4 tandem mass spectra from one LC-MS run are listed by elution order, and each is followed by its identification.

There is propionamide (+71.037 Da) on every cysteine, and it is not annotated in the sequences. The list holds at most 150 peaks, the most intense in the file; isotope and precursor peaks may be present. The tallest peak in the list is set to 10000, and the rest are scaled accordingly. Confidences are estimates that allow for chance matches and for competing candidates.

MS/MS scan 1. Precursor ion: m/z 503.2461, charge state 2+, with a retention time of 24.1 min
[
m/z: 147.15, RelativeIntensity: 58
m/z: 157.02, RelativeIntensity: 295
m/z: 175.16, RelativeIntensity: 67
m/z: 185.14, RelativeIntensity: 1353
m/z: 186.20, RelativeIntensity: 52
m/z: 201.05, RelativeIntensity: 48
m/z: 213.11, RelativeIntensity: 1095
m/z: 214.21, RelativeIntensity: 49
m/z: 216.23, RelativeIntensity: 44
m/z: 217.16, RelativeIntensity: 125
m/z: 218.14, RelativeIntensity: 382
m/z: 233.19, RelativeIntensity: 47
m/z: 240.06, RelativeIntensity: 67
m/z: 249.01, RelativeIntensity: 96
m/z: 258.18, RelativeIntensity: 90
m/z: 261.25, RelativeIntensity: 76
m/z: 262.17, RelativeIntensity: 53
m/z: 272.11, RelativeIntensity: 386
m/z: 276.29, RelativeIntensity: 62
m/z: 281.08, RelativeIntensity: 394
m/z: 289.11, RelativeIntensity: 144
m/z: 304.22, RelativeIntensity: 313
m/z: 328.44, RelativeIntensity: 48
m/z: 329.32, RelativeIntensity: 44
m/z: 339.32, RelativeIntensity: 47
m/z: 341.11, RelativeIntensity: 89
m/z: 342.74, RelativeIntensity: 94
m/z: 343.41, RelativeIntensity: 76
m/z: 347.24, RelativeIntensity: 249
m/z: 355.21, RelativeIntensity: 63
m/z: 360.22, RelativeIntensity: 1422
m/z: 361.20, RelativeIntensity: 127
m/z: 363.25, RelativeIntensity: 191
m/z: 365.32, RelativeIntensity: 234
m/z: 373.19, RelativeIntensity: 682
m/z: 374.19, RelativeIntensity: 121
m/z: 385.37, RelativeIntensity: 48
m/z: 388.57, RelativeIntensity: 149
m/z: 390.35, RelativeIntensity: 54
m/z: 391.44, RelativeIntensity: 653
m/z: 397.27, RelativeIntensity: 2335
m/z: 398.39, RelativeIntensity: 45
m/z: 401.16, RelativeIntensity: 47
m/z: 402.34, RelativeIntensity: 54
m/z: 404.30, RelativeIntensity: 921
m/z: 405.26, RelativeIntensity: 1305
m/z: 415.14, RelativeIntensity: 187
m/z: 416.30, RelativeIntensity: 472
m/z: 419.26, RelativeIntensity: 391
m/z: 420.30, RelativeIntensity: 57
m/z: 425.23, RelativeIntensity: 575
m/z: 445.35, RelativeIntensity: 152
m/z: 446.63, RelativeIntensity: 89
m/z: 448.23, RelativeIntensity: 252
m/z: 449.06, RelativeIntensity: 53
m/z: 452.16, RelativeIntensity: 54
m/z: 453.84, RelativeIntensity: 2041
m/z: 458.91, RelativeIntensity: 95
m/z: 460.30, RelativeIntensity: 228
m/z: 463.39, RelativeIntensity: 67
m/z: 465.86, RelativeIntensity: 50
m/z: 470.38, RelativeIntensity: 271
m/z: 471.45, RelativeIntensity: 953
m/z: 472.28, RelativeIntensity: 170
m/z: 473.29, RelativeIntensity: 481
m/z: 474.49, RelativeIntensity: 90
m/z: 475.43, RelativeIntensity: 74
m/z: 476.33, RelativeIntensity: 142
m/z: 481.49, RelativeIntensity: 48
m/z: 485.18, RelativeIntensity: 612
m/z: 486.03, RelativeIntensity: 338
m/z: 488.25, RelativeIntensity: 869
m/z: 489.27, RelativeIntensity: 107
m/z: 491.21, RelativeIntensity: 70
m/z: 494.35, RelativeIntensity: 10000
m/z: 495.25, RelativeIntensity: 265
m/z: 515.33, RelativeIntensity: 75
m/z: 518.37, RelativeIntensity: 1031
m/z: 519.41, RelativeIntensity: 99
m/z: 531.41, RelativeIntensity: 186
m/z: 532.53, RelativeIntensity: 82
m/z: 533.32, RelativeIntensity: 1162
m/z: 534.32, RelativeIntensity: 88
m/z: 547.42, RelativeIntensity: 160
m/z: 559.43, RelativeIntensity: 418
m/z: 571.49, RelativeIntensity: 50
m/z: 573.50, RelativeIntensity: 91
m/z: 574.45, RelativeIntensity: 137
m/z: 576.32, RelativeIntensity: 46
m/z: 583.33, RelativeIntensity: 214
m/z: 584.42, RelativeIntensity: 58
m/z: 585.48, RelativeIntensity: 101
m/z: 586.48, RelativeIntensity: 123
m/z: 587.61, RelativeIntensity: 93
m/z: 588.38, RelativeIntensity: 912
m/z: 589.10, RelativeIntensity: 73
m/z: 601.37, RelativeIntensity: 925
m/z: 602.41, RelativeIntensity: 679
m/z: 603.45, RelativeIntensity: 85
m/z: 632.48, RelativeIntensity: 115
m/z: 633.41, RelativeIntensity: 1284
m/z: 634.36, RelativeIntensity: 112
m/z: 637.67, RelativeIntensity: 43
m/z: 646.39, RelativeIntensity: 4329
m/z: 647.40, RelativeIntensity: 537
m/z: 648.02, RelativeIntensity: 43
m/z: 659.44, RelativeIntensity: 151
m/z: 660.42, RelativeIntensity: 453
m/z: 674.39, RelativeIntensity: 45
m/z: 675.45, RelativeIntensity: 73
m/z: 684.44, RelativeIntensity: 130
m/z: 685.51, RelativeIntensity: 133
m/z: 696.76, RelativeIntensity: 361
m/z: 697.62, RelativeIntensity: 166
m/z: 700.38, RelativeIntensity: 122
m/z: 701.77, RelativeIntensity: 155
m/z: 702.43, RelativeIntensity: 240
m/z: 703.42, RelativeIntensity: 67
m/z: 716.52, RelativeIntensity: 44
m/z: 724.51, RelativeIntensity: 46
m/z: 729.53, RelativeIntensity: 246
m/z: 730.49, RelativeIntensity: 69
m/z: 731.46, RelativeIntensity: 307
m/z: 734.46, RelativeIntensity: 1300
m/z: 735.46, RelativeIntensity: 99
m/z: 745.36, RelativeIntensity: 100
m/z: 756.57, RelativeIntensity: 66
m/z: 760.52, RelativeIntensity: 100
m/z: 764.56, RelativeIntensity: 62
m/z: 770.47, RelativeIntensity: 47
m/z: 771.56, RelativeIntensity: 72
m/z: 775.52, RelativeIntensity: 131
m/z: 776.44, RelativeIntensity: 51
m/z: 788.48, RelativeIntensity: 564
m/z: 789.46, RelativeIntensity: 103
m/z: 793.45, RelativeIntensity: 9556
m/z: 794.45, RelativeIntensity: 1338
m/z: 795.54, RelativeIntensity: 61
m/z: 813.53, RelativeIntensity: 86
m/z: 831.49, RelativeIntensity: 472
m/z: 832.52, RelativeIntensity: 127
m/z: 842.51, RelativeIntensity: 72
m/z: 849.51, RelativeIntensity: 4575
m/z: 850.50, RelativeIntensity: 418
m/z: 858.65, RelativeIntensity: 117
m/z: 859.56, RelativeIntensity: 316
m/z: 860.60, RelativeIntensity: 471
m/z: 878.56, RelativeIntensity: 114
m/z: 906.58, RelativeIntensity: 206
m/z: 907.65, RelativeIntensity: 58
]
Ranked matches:
1. GVDTDITER	very strong
Theoretical neutral mass: 1004.4775 Da; Mass error: +0.2 ppm; Explained intensity: 36%; Backbone bonds with an ion: 6 of 8; Residues the ladder does not order: G1-V2, E8-R9
Assigned peaks: {"272.11": "b3", "304.22": "y2", "373.19": "b4", "374.19": "b4 iso1", "405.26": "y3", "425.23": "y7^2", "460.30": "a5", "470.38": "b5-H2O", "488.25": "b5", "489.27": "b5 iso1", "494.35": "parent-H2O^2", "518.37": "y4", "519.41": "y4 iso1", "583.33": "b6-H2O", "584.42": "b6-H2O iso1", "601.37": "b6", "633.41": "y5", "634.36": "y5 iso1", "702.43": "b7", "703.42": "b7 iso1", "734.46": "y6", "735.46": "y6 iso1", "849.51": "y7", "850.50": "y7 iso1"}

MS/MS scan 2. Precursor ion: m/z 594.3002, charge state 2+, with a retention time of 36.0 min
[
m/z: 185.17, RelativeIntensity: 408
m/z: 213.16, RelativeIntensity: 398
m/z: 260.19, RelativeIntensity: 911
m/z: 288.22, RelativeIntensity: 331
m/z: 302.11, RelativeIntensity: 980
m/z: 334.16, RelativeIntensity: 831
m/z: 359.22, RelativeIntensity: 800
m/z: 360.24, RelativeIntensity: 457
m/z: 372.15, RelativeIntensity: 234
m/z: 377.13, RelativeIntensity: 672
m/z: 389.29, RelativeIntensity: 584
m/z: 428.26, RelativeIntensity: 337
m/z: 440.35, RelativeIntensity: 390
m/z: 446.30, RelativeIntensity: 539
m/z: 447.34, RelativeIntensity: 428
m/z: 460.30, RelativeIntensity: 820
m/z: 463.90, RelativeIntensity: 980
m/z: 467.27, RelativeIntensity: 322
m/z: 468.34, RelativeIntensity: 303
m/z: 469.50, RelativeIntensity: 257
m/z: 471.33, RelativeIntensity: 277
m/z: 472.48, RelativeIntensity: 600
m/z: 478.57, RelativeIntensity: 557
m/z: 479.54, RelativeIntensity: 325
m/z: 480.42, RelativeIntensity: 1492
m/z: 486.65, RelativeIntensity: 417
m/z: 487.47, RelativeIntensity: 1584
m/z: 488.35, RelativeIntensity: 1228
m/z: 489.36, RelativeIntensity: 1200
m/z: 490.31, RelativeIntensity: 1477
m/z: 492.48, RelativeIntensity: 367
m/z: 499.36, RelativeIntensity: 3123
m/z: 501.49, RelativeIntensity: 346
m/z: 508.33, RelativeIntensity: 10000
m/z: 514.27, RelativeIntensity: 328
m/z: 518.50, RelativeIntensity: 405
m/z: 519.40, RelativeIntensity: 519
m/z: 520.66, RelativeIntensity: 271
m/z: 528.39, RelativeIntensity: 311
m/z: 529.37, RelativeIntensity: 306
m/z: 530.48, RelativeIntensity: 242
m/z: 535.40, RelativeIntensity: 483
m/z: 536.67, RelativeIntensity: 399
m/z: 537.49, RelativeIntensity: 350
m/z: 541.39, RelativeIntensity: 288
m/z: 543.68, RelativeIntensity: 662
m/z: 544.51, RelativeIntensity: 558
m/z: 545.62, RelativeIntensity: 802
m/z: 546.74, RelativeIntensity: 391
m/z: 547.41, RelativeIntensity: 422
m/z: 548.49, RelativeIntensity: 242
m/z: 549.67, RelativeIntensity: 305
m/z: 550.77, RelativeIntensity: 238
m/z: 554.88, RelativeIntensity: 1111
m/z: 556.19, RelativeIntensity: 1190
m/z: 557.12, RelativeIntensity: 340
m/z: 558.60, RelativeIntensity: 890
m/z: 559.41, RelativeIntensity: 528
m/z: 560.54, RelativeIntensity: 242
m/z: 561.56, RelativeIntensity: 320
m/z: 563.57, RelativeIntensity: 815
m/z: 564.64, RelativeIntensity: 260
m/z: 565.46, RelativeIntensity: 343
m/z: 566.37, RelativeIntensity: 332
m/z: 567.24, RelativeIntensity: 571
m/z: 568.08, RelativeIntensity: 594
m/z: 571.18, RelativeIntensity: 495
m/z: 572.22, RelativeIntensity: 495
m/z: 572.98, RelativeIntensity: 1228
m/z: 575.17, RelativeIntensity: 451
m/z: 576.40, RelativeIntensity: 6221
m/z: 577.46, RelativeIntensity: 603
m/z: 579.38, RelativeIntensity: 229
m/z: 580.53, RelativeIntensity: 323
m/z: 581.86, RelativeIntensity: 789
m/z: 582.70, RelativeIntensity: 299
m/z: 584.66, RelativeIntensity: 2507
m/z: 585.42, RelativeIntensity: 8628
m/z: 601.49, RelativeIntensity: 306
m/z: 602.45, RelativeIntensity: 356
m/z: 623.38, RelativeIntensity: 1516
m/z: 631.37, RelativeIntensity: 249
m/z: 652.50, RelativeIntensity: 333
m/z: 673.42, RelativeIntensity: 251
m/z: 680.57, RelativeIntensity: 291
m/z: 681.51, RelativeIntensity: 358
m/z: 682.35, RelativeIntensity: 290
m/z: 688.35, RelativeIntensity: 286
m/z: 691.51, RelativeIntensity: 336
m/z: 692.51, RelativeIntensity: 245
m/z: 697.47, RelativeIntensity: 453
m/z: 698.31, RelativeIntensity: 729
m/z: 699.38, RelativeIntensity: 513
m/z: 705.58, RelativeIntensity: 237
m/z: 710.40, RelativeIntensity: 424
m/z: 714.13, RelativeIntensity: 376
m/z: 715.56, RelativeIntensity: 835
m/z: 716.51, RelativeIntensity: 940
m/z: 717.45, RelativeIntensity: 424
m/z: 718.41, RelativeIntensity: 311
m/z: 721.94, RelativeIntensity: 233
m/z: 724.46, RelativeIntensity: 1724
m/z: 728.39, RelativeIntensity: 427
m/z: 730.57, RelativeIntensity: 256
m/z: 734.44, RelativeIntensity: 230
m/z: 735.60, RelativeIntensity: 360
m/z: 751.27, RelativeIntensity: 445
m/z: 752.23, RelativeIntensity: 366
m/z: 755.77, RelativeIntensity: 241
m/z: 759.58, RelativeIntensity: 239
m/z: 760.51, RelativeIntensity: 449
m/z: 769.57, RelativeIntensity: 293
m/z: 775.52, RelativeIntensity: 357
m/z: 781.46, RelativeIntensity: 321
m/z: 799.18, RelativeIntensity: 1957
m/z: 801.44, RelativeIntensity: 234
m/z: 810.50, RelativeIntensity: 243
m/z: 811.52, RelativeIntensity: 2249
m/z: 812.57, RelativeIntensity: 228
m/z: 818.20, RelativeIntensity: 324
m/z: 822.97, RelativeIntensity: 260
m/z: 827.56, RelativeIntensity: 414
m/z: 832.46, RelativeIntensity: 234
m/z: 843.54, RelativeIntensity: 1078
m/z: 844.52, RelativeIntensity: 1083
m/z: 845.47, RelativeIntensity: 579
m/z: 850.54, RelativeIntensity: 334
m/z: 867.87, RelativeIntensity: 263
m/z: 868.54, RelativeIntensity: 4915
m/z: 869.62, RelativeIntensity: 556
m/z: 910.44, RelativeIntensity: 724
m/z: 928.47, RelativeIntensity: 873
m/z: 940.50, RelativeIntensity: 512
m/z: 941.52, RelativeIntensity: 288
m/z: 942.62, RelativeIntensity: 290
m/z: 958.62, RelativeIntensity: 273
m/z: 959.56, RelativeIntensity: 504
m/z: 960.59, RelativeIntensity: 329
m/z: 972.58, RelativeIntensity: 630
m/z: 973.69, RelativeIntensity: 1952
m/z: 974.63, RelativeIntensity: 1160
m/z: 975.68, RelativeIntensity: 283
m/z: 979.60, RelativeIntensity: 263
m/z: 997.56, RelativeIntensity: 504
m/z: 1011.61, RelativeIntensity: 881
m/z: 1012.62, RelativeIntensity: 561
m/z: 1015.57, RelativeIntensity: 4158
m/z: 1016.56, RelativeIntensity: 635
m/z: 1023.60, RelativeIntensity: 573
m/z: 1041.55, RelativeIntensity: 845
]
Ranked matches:
1. ATFGSTYAEIK	very strong
Theoretical neutral mass: 1186.5870 Da; Mass error: -1.0 ppm; Explained intensity: 39%; Backbone bonds with an ion: 9 of 10; Residues the ladder does not order: A1-T2
Assigned peaks: {"260.19": "y2", "302.11": "b3-H2O", "359.22": "b4-H2O", "389.29": "y3", "446.30": "b5-H2O", "460.30": "y4", "499.36": "y9-H2O^2", "508.33": "y9^2", "585.42": "parent-H2O^2", "623.38": "y5", "710.40": "b7-H2O", "724.46": "y6", "728.39": "b7", "811.52": "y7", "812.57": "y7 iso1", "868.54": "y8", "869.62": "y8 iso1", "910.44": "b9-H2O", "928.47": "b9", "997.56": "y9-H2O", "1015.57": "y9", "1016.56": "y9 iso1", "1041.55": "b10"}

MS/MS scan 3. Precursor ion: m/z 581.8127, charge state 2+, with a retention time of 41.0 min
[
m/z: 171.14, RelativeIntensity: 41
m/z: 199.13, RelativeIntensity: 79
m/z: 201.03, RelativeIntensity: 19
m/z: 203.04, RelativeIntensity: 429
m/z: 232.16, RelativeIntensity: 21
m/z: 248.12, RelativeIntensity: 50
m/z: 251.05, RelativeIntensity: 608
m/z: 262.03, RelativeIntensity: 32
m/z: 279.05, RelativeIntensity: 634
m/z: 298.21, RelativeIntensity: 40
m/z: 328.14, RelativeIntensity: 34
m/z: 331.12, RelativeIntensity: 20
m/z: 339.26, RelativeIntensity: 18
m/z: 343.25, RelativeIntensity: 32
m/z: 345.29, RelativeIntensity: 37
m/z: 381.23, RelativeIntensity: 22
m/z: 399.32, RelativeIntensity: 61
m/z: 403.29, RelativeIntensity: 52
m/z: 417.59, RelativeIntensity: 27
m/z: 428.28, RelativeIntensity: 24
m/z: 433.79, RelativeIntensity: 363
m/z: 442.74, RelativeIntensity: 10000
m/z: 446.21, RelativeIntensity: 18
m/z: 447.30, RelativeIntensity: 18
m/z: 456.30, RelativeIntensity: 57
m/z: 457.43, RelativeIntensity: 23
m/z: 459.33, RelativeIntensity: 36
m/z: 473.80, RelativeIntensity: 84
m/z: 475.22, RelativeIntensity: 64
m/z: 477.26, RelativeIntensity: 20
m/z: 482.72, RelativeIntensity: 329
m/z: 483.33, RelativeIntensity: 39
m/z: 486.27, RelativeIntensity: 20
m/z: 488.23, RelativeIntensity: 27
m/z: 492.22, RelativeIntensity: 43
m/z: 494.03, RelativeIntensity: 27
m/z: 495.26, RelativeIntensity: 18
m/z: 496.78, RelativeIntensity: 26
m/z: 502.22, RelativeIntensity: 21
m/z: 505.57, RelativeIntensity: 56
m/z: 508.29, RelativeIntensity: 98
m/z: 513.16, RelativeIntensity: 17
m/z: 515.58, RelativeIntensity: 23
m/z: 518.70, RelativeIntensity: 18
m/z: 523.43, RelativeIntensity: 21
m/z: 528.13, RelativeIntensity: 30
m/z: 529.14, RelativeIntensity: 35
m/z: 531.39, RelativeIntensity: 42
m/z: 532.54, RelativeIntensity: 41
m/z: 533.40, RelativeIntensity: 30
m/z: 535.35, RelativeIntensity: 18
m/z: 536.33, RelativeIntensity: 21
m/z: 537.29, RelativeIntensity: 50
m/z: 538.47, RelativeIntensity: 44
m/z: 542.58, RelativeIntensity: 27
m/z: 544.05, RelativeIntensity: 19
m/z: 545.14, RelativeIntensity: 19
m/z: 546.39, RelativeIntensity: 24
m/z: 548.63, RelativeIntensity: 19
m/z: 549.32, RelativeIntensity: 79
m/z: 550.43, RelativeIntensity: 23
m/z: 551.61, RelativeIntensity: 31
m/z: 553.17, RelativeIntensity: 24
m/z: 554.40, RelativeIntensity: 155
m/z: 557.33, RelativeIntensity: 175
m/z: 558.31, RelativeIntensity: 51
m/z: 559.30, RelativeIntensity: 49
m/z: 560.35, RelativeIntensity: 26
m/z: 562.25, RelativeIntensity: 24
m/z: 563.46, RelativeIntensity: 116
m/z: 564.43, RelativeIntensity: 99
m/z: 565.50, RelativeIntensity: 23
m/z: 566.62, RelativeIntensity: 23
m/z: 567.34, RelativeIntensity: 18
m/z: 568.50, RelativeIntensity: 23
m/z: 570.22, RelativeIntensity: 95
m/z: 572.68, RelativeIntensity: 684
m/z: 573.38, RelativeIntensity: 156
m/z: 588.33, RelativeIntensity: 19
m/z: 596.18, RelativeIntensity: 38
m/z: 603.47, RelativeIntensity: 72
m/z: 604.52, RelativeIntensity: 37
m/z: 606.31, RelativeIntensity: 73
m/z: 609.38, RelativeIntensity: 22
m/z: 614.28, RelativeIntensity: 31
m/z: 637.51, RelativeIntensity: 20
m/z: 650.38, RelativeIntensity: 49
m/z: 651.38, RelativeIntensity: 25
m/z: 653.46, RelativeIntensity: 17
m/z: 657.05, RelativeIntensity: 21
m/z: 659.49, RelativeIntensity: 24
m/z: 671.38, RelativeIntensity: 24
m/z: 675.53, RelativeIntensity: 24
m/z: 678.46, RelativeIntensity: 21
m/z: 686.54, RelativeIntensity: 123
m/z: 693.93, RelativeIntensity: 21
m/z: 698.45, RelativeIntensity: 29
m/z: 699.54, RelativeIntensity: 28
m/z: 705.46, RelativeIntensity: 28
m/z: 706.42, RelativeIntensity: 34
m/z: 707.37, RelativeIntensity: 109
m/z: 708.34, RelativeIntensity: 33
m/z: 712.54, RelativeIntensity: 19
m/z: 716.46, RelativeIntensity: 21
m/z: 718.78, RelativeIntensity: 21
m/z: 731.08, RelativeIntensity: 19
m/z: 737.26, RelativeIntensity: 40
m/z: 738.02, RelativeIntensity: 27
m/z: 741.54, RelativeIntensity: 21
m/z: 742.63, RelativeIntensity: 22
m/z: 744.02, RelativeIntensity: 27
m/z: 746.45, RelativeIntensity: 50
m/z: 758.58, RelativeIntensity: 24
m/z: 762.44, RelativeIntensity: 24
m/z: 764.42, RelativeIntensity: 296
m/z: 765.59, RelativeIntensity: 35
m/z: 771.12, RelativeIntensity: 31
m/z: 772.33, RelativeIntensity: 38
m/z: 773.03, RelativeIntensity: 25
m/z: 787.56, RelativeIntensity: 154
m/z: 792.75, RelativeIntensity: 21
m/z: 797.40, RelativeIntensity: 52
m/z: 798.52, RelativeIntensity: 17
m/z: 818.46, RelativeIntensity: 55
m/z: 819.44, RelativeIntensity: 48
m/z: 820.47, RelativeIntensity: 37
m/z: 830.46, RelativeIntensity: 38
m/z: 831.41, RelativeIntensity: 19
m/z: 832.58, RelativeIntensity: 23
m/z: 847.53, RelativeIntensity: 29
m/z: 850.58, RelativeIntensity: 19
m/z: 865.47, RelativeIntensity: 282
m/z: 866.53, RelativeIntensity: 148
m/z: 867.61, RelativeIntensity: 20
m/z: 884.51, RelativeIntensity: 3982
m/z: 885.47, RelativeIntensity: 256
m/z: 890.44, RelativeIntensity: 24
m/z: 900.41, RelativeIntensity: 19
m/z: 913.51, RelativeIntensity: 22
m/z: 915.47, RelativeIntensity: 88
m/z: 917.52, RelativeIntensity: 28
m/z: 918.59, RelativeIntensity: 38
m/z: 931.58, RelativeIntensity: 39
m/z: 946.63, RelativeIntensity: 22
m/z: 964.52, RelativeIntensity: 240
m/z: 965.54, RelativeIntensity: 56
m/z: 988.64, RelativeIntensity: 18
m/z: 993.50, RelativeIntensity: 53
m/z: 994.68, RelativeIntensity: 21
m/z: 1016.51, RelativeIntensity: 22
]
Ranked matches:
1. FMPTEPLVTK	strong
Theoretical neutral mass: 1161.6104 Da; Mass error: +0.4 ppm; Explained intensity: 70%; Backbone bonds with an ion: 1 of 9; Residues the ladder does not order: F1-M2, P3-K10
Assigned peaks: {"251.05": "a2", "279.05": "b2", "433.79": "y8-H2O^2", "442.74": "y8^2", "572.68": "parent-H2O^2", "884.51": "y8", "885.47": "y8 iso1"}

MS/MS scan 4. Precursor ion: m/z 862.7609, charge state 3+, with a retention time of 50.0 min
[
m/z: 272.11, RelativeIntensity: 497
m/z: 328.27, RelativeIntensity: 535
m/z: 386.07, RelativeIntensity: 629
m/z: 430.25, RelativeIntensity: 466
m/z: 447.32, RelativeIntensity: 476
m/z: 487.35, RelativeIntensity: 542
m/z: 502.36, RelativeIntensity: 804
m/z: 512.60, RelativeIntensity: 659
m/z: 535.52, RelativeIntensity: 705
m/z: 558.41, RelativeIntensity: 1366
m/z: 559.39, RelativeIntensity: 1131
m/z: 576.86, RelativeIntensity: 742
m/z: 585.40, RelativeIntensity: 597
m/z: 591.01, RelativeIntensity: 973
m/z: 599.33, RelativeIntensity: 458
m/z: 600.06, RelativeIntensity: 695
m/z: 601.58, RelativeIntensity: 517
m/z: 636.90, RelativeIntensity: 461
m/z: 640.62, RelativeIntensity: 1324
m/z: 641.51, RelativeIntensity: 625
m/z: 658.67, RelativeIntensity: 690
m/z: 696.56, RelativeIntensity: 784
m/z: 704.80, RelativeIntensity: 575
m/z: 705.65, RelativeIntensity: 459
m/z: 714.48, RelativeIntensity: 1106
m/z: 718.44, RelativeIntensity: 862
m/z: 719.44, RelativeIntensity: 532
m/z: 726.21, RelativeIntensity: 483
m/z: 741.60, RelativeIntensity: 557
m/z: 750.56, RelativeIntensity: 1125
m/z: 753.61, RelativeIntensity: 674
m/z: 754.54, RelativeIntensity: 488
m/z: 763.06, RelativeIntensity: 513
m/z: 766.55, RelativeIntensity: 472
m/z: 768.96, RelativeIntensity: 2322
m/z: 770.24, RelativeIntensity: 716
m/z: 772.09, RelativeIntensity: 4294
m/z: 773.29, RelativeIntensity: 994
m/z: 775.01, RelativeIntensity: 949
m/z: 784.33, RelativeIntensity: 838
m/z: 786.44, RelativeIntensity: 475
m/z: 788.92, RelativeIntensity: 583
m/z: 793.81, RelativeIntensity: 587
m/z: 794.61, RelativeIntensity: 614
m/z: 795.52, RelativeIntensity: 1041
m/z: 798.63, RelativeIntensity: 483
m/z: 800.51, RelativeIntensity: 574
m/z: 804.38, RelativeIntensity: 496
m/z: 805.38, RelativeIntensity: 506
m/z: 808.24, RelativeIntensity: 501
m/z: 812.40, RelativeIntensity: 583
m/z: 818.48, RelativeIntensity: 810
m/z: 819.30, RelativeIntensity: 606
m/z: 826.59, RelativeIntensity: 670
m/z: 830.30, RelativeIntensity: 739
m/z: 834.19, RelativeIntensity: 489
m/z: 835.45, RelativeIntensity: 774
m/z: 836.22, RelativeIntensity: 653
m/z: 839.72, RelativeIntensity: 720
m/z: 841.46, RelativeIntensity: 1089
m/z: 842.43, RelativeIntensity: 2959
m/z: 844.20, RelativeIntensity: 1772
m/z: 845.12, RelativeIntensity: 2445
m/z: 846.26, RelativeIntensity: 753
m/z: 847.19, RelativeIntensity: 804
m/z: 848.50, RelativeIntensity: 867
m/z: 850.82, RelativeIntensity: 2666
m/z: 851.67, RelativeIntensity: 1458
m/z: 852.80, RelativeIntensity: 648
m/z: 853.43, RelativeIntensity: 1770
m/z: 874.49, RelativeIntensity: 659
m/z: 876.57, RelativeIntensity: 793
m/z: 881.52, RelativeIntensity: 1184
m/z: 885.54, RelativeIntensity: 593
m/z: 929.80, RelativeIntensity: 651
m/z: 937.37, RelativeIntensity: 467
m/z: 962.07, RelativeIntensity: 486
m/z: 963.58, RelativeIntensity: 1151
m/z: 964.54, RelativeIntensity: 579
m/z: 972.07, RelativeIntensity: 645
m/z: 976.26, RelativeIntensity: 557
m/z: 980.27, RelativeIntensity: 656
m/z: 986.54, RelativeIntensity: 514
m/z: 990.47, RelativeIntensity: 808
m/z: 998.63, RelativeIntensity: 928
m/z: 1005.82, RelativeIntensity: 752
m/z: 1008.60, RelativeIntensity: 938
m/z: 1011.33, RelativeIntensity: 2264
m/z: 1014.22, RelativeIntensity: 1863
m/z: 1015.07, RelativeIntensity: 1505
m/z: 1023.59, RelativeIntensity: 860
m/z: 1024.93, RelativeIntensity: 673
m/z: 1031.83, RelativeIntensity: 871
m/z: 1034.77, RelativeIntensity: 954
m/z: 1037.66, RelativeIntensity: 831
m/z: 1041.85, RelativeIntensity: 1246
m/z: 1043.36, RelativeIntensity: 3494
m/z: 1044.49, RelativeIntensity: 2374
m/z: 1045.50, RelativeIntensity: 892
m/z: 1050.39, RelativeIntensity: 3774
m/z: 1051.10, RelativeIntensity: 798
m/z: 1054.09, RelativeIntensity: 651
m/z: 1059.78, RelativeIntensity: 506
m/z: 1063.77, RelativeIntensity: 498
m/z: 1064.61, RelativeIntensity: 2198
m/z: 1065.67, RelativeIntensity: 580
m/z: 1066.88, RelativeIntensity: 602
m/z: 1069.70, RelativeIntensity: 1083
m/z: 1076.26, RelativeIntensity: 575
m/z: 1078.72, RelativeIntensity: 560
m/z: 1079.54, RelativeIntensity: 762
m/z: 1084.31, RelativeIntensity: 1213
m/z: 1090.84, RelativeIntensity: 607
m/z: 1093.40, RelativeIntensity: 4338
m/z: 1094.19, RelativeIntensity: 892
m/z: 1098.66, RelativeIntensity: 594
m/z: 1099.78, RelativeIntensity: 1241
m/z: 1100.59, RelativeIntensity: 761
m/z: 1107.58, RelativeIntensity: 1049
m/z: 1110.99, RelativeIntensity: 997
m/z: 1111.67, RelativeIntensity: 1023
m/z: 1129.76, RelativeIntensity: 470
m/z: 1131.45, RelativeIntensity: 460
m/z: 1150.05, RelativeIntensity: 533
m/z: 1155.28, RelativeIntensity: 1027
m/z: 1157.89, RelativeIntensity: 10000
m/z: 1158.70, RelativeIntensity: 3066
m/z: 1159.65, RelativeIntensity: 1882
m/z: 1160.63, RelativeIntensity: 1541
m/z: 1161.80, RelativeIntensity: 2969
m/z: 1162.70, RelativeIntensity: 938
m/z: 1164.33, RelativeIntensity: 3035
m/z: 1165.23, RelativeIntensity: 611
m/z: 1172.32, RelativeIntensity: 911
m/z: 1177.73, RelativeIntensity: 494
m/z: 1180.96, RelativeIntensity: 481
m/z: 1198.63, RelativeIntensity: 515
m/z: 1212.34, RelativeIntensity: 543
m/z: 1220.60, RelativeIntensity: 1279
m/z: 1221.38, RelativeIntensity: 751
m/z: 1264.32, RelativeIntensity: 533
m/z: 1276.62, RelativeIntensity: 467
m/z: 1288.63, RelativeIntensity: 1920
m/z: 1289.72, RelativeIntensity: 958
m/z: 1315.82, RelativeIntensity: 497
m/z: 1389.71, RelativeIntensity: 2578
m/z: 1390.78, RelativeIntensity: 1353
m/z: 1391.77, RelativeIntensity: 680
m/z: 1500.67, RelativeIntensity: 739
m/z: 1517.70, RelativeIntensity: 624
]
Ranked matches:
1. RATTKPDDLAQTEDYYTDLELK	very strong
Theoretical neutral mass: 2585.2497 Da; Mass error: +4.3 ppm; Explained intensity: 23%; Backbone bonds with an ion: 15 of 21; Residues the ladder does not order: R1-T4, P6-D8, T17-D18
Assigned peaks: {"430.25": "b4", "502.36": "y4", "558.41": "b5", "714.48": "b13^2", "718.44": "y6", "750.56": "y12-H2O^2", "772.09": "b14^2", "853.43": "b15^2", "881.52": "y7", "885.54": "b8", "998.63": "b9", "1043.36": "b18^2", "1069.70": "b10", "1099.78": "b19^2", "1155.28": "b20-H2O^2", "1159.65": "y9", "1160.63": "y9 iso1", "1164.33": "b20^2", "1220.60": "b21^2", "1288.63": "y10", "1289.72": "y10 iso1", "1389.71": "y11", "1390.78": "y11 iso1", "1517.70": "y12"}

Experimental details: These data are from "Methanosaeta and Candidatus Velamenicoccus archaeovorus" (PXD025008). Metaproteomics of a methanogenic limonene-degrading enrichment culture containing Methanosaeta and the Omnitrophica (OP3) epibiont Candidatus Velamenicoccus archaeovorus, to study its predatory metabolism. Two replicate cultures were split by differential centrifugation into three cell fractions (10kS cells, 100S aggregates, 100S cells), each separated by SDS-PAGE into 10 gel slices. The sample: run type: fraction series; organism: Methanosaeta and Candidatus Velamenicoccus archaeovorus (enrichment culture); material: cells; medium: methanogenic medium with limonene as carbon source; extract: 10 000 S pellet (10kS cells); fraction: gel slice 04. The protease used was trypsin. The measurements used LTQ Orbitrap Velos as the mass spectrometer and CID for fragmentation. The fragment scans are low resolution (about ±0.5 m/z).